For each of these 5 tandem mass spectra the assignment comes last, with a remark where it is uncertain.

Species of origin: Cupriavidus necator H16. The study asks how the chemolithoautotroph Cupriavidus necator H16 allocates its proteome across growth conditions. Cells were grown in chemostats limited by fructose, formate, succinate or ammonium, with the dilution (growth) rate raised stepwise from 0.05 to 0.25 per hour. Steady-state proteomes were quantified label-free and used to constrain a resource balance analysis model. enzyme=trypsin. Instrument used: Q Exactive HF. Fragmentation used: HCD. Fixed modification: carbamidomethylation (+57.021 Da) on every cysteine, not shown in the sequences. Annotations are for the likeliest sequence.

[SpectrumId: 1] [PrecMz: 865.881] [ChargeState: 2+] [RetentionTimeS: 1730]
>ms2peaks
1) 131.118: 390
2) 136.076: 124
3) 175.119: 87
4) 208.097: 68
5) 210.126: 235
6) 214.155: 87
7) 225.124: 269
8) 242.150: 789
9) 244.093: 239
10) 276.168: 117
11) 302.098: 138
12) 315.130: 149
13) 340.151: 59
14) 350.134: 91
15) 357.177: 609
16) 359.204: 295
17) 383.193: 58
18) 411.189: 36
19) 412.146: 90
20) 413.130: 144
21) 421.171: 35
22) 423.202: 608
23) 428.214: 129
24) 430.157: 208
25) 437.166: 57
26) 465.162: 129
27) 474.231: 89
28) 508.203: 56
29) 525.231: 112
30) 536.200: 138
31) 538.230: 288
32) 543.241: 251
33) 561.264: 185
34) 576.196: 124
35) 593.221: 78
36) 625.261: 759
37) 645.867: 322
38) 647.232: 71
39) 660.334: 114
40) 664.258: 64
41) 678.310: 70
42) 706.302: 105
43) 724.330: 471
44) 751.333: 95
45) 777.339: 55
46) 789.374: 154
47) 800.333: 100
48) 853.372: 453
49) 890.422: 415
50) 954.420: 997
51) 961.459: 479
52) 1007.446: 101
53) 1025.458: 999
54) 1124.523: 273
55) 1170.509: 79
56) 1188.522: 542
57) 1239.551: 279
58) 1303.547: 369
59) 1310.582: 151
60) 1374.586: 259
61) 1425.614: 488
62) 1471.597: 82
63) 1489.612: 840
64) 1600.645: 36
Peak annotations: 136.076 [Imm-Y]; 175.119 [y1]; 214.155 [a2]; 225.124 [b2-NH3]; 242.150 [b2]; 244.093 [int(QD)]; 276.168 [y2]; 302.098 [int(DAD)]; 315.130 [int(QDA)]; 340.151 [b3-NH3]; 350.134 [int(ADY)]; 357.177 [b3]; 359.204 [y3-CH4SO]; 411.189 [b4-NH3]; 421.171 [int(ADYA)]; 423.202 [y3]; 428.214 [b4]; 430.157 [int(QDAD)]; 465.162 [int(DADY)]; 474.231 [y4-CH4SO]; 525.231 [b5-H2O]; 538.230 [y4]; 543.241 [b5]; 561.264 [y5-CH4SO]; 625.261 [y5]; 660.334 [y6-CH4SO]; 678.310 [a6]; 706.302 [b6]; 724.330 [y6]; 777.339 [b7]; 789.374 [y7-CH4SO]; 800.333 [y14-H2O 2+]; 853.372 [y7]; 890.422 [y8-CH4SO]; 954.420 [y8]; 961.459 [y9-CH4SO]; 1025.458 [y9]; 1124.523 [y10-CH4SO]; 1170.509 [y10-H2O]; 1188.522 [y10]; 1239.551 [y11-CH4SO]; 1303.547 [y11]; 1310.582 [y12-CH4SO]; 1374.586 [y12]; 1425.614 [y13-CH4SO]; 1471.597 [y13-H2O]; 1489.612 [y13]; 1600.645 [y14-NH3]
Sequence: IQDADYATEVSN[Deamidated]M[Oxidation]TR
Estimated confidence: 99%
Modified residues: deamidation on N12 and oxidation on M13 | Explained intensity: 87% | Organism: Cupriavidus necator

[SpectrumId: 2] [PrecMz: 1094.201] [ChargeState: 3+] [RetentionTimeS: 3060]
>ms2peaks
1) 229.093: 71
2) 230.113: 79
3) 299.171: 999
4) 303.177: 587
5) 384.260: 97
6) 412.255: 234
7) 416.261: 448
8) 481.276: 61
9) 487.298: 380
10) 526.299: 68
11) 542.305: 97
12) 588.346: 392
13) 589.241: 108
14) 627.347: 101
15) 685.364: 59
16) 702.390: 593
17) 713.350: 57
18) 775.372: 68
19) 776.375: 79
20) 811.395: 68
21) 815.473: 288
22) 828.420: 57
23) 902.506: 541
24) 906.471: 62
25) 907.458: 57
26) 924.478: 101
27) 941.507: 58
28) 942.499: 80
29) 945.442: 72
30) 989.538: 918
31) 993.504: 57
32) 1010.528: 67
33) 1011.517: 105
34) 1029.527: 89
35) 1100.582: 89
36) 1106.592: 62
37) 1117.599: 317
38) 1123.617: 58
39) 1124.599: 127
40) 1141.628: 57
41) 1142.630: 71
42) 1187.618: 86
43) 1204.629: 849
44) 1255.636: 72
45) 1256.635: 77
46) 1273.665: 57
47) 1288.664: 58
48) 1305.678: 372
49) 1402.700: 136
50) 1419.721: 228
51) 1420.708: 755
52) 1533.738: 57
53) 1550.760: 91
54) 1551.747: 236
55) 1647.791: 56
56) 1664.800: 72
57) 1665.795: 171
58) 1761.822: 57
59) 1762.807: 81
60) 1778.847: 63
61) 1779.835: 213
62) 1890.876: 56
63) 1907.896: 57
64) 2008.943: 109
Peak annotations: 229.093 [int(NN)]; 230.113 [int(TQ)]; 299.171 [b3]; 303.177 [y2]; 384.260 [a4]; 412.255 [b4]; 416.261 [y3]; 487.298 [y4]; 526.299 [b5]; 588.346 [y5]; 627.347 [b6]; 685.364 [y6-NH3]; 702.390 [y6]; 776.375 [y14 2+]; 811.395 [b8-NH3]; 815.473 [y7]; 828.420 [b8]; 902.506 [y8]; 924.478 [b9-NH3]; 941.507 [b9]; 945.442 [y17-H2O 2+]; 989.538 [y9]; 1010.528 [b10-H2O]; 1011.517 [b10-NH3]; 1117.599 [y10]; 1123.617 [b11-H2O]; 1124.599 [b11-NH3]; 1141.628 [b11]; 1142.630 [b11 iso1]; 1204.629 [y11]; 1255.636 [b12-NH3]; 1256.635 [b12-NH3 iso1]; 1305.678 [y12]; 1402.700 [y13-H2O]; 1420.708 [y13]; 1533.738 [y14-H2O]; 1551.747 [y14]; 1647.791 [y15-H2O]; 1665.795 [y15]; 1761.822 [y16-H2O]; 1762.807 [y16-NH3]; 1779.835 [y16]; 1890.876 [y17-NH3]; 1907.896 [y17]; 2008.943 [y18]
Sequence: AQVINTNSLSLMTQNNMN[Deamidated]TSQSSLNTAIQR
Estimated confidence: 65%
Alternative assignments: AQVINTNSLSLMTQNN[Deamidated]MNTSQSSLNTAIQR (25%); AQVINTNSLSLMTQN[Deamidated]NMNTSQSSLNTAIQR (5%)
Organism: Cupriavidus necator

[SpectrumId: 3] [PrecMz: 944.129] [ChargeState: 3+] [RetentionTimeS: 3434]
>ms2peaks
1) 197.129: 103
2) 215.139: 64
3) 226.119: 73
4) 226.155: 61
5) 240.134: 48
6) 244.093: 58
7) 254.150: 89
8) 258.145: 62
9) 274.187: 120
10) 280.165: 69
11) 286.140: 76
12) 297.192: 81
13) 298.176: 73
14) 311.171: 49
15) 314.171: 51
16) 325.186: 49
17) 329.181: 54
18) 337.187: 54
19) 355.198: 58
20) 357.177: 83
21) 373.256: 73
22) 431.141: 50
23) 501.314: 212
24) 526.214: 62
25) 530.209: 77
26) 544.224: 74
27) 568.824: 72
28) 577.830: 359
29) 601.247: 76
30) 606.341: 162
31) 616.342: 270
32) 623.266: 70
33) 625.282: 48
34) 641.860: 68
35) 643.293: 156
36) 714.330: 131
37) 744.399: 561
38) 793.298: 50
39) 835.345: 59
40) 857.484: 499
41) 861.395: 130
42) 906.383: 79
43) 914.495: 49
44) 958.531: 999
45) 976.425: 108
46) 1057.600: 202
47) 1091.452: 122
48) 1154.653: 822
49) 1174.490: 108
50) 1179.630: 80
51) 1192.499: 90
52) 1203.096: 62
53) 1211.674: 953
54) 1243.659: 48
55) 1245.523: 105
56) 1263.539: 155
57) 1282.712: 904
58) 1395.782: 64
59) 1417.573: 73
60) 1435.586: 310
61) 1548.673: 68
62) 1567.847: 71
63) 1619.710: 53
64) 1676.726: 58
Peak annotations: 197.129 [int(PV)]; 215.139 [int(TL)]; 226.119 [int(AGP)]; 244.093 [int(QD)]; 254.150 [int(GPV)]; 274.187 [y2]; 280.165 [int(PVT-H2O)]; 286.140 [int(ADV)]; 298.176 [int(PVT)]; 325.186 [int(AGPV)]; 355.198 [int(GPVT)]; 357.177 [int(LQD)]; 373.256 [y3]; 431.141 [int(N[Deamidated]EAD)]; 501.314 [y4]; 526.214 [b5-H2O]; 544.224 [b5]; 568.824 [y10-H2O 2+]; 577.830 [y10 2+]; 606.341 [y11 2+]; 616.342 [y5]; 625.282 [b6-H2O]; 641.860 [y12 2+]; 643.293 [b6]; 714.330 [b7]; 744.399 [y6]; 857.484 [y7]; 861.395 [b8]; 958.531 [y8]; 976.425 [b9]; 1057.600 [y9]; 1091.452 [b10]; 1154.653 [y10]; 1174.490 [b11-H2O]; 1192.499 [b11]; 1211.674 [y11]; 1245.523 [b12-H2O]; 1263.539 [b12]; 1282.712 [y12]; 1417.573 [b14-H2O]; 1435.586 [b14]; 1548.673 [b15]; 1567.847 [y15]; 1619.710 [b16]; 1676.726 [b17]
Sequence: LN[Deamidated]EADVAFDDTAN[Deamidated]GIAGPVTLQDQVVR
Estimated confidence: 70%
Alternative assignments: none of these (30%)

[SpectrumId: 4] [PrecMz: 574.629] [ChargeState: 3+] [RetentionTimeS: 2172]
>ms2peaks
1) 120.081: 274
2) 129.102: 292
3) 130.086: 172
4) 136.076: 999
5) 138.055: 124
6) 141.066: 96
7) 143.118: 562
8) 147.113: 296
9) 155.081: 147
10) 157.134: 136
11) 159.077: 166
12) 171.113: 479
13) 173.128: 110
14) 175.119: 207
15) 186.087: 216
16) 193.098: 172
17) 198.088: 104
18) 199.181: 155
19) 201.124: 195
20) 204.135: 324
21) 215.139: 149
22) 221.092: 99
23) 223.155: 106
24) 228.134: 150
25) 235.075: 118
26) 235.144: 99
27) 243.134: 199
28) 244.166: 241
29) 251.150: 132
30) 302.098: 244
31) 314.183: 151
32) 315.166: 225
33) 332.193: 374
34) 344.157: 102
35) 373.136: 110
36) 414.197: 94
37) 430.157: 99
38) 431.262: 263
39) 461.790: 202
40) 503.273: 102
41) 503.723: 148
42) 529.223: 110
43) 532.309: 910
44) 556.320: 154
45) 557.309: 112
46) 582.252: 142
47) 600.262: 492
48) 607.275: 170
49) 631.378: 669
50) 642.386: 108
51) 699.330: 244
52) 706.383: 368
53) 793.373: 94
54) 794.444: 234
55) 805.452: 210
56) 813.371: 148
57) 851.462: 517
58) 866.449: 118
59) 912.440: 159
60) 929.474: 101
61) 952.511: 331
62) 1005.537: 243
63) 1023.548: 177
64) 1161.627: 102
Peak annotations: 129.102 [y1-H2O]; 130.086 [y1-NH3]; 136.076 [Imm-Y]; 141.066 [int(TG-H2O)]; 143.118 [a2]; 147.113 [y1]; 159.077 [int(TG)]; 171.113 [b2]; 173.128 [int(VT-CO)]; 186.087 [int(QG)]; 193.098 [int(GY-CO)]; 201.124 [int(VT)]; 204.135 [y2]; 221.092 [int(GY)]; 228.134 [int(VQ)]; 302.098 [int(AN[Deamidated]D)]; 314.183 [y3-H2O]; 315.166 [y3-NH3]; 332.193 [y3]; 373.136 [int(AN[Deamidated]DA)]; 431.262 [y4]; 503.273 [y10-H2O 2+]; 532.309 [y5]; 582.252 [b7-H2O]; 600.262 [b7]; 631.378 [y6]; 699.330 [b8]; 794.444 [y7]; 851.462 [y8]; 952.511 [y9]; 1005.537 [y10-H2O]; 1023.548 [y10]; 1161.627 [y12-H2O]
Sequence: VAN[Deamidated]DAAGVATGYVTVQGK
Estimated confidence: 95%
Modified residues: deamidation on N3 | Explained intensity: 68% | Organism: Cupriavidus necator

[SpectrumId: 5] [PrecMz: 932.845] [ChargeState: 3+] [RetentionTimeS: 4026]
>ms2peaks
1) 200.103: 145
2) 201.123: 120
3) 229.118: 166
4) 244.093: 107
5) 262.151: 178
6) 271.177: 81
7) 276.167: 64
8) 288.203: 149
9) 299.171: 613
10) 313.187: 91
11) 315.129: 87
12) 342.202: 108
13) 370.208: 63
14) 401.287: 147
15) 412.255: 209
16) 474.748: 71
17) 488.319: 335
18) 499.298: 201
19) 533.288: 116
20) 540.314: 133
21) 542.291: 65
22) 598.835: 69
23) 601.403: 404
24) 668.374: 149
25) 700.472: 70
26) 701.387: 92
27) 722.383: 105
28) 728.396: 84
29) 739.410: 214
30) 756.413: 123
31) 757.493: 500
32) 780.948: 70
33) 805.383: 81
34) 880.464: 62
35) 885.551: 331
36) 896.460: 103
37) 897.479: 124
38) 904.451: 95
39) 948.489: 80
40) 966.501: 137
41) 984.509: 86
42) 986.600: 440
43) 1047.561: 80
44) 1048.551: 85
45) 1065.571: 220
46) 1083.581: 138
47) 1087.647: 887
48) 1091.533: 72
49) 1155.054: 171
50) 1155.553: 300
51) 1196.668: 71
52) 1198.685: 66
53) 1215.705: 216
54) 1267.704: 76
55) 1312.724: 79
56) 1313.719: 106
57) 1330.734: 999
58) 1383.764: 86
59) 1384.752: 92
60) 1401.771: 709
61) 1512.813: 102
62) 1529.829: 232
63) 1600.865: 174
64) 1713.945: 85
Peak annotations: 200.103 [int(QA)]; 201.123 [int(LS)]; 244.093 [int(N[Deamidated]Q)]; 271.177 [a3]; 288.203 [y2]; 299.171 [b3]; 313.187 [int(LAQ)]; 315.129 [int(QAN[Deamidated])]; 370.208 [int(LQQ)]; 401.287 [y3]; 412.255 [b4]; 488.319 [y4]; 540.314 [b5]; 601.403 [y5]; 668.374 [b6]; 700.472 [y6]; 701.387 [y13 2+]; 722.383 [b7-NH3]; 739.410 [b7]; 756.413 [y14-H2O 2+]; 757.493 [y7]; 885.551 [y8]; 897.479 [b9]; 966.501 [b10-H2O]; 984.509 [b10]; 986.600 [y9]; 1065.571 [b11-H2O]; 1083.581 [b11]; 1087.647 [y10]; 1196.668 [b12]; 1198.685 [y11-NH3]; 1215.705 [y11]; 1267.704 [b13]; 1312.724 [y12-H2O]; 1313.719 [y12-H2O iso1]; 1330.734 [y12]; 1383.764 [y13-H2O]; 1384.752 [y13-NH3]; 1401.771 [y13]; 1512.813 [y14-NH3]; 1529.829 [y14]; 1600.865 [y15]; 1713.945 [y16]
Sequence: ANILQQAGTSVLAQAN[Deamidated]QTTQGVLSLLR
Estimated confidence: 99%
Modified residues: deamidation on N16 | Explained intensity: 80% | Organism: Cupriavidus necator